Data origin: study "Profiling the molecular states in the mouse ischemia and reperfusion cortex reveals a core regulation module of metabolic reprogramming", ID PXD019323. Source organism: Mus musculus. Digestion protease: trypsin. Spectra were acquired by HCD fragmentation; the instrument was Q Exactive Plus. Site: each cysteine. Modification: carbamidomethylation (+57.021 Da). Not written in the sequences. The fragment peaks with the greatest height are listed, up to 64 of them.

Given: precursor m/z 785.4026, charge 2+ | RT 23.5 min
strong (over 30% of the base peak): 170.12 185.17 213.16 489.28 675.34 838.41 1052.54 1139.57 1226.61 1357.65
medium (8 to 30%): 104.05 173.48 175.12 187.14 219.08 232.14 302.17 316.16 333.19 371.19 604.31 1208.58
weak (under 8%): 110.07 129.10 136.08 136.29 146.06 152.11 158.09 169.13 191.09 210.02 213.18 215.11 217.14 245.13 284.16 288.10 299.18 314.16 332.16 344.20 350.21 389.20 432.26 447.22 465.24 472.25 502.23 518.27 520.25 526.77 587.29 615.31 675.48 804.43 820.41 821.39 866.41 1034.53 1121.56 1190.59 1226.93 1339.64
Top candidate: VLMSSK(+86.04)YADGVTGR 0.90
Elemental formula: C67H112N18O23S | Precursor mass error: +2.4 ppm | Intensity explained: 85% | Cleavages seen: 12 of 13 | From protein: Glutamate receptor ionotropic, NMDA 1 (Grin1, P35438) | Position in protein: 324-337 | Observed mass: 1568.791 Da
Marked peaks: 838.41 is y8+, 489.28 is y5+, 185.17 is a2+, 213.16 is b2+, 1226.61 is y11+, 675.34 is y7+, 1139.57 is y10+, 1357.65 is y12+, 1052.54 is y9+, 604.31 is y6+, 333.19 is y3+, 104.05 is imm(M), 175.12 is y1+, 232.14 is y2+, 219.08 is int(MS), 371.19 is int(SSK(+86.04)-H2O), 316.16 is y3-NH3+, 302.17 is int(SK(+86.04)), 1121.56 is y10-H2O+, 389.20 is int(SSK(+86.04)), 217.14 is int(LM-CO), 344.20 is b3+, 191.09 is int(MS-CO), 432.26 is y4+, 1339.64 is y12-H2O+, 245.13 is int(LM), 284.16 is int(SK(+86.04)-H2O), 821.39 is y8-NH3+, 158.09 is y1-NH3+, 526.77 is y9++, 215.11 is y2-NH3+, 472.25 is y5-NH3+, 314.16 is int(LMS-H2O), 447.22 is int(SK(+86.04)Y-H2O), 332.16 is int(LMS), 465.24 is int(SK(+86.04)Y), 136.08 is imm(Y), 1034.53 is y9-H2O+, 520.25 is int(MSSK(+86.04))